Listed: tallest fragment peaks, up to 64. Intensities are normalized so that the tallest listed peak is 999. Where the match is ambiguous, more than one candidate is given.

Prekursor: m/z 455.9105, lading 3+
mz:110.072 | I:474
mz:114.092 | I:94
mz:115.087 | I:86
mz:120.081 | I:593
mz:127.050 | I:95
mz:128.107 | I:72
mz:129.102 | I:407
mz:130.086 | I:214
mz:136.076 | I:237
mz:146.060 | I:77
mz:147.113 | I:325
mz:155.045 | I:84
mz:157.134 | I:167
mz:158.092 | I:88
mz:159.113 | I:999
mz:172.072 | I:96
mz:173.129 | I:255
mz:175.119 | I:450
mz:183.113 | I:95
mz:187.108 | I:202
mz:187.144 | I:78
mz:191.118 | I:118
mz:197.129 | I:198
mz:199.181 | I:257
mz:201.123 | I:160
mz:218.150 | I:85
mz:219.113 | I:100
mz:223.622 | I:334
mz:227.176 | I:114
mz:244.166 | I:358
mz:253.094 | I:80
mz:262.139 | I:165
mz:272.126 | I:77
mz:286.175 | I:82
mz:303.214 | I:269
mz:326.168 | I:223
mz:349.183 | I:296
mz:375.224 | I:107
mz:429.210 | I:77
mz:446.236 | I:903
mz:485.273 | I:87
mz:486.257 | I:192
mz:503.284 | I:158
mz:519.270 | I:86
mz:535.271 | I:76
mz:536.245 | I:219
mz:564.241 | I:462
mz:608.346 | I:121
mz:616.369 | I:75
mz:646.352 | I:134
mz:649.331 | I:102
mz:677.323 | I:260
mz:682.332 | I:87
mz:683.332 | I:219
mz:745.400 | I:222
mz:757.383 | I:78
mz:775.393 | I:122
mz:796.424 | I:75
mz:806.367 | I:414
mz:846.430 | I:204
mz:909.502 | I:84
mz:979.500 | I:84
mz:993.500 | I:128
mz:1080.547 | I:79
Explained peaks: {"immonium H": 110.07, "immonium F": 120.08, "y1-H2O": 129.10, "y1-NH3": 130.09, "immonium Y": 136.08, "y1": 147.11, "a2": 159.11, "b2": 187.11, "y2-NH3": 201.12, "y2": 218.15, "b3": 286.18, "y5": 608.35, "y6": 745.40, "y8": 979.50, "y9": 1080.55}
Call: SVVTSFHYLNAK (0.99)
Modifications: none | Error: +0.6 ppm | Explained intensity: 33% | Backbone bonds with an ion: 7 of 11 | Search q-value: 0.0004 | Precursor neutral mass: 1364.710 Da

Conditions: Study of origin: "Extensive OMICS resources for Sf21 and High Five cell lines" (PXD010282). Organisms in this study: Spodoptera frugiperda and Trichoplusia ni. Protease: trypsin. Fragments with a clear isotope pattern were recalculated as singly charged ions.